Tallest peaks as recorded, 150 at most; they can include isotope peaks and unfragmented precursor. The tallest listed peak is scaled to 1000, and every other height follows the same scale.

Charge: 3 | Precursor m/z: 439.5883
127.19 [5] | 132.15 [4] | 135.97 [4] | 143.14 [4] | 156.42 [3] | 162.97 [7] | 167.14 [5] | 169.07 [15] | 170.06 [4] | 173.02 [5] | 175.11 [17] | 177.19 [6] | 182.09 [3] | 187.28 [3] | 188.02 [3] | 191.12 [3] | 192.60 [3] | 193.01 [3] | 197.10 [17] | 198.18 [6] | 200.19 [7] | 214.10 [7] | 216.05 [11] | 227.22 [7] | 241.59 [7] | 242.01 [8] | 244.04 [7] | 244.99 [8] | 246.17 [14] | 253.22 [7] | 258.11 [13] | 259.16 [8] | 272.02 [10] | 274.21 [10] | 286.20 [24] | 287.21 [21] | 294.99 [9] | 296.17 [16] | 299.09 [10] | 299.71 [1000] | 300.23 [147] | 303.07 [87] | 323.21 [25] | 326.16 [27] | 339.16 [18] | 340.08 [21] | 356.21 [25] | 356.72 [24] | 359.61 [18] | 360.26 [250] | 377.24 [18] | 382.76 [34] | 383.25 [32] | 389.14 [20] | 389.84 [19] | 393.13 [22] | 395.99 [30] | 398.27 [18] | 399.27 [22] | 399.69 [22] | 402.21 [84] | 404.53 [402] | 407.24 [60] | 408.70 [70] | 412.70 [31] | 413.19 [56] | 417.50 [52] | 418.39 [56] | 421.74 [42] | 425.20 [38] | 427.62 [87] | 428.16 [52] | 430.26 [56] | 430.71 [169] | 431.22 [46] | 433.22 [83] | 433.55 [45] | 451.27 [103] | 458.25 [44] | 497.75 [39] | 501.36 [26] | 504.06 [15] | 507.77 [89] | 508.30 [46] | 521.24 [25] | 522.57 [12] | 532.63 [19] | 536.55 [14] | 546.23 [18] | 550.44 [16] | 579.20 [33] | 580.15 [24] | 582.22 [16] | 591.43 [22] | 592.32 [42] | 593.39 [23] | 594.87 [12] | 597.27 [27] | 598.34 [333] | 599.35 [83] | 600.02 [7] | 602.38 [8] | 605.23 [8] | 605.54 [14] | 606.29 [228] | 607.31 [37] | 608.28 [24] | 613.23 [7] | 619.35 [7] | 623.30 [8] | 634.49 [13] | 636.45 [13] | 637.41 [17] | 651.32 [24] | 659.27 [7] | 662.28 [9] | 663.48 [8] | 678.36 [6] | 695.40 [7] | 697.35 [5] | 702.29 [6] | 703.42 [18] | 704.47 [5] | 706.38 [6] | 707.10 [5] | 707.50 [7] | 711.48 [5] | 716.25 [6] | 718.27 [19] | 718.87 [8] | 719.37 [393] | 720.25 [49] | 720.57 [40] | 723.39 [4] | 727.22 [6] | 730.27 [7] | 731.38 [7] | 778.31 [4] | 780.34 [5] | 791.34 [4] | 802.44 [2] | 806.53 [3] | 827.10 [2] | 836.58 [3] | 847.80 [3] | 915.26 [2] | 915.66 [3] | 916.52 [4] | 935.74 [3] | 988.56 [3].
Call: [TMTpro]-DGEIPVVGAR, probability 99%
Precursor error: +0.8 ppm; Explained intensity: 48%; Bonds covered: 5 of 9; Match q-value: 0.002; Precursor neutral mass: 1315.743 Da; Order not fixed by the main ion series: D1-E3, G8-R10
Annotation: y(6)++ 299.71, y(3) 303.07, y(7)++ 356.21, b(4)++ 360.26, y(4) 402.21, b(5)++ 408.70, b(6)++ 458.25, y(5) 501.36, b(7)++ 507.77, y(6) 598.34, y(6) isotope 599.35, b(3) 606.29, b(3) isotope 607.31, b(4) 719.37, b(4) isotope 720.25

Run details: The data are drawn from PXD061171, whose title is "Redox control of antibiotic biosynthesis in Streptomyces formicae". Derived from Streptomyces formicae. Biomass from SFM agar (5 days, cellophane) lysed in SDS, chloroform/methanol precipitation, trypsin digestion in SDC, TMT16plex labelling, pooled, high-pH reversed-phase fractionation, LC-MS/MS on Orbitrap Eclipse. Experimental condition: material: whole-cell biomass; medium: SFM agar; time: 5 days growth. Digestion was done with trypsin. Fragmentation was carried out by CID, with Orbitrap Eclipse as the instrument. Fragments were measured at unit resolution, so match them within 0.5 m/z.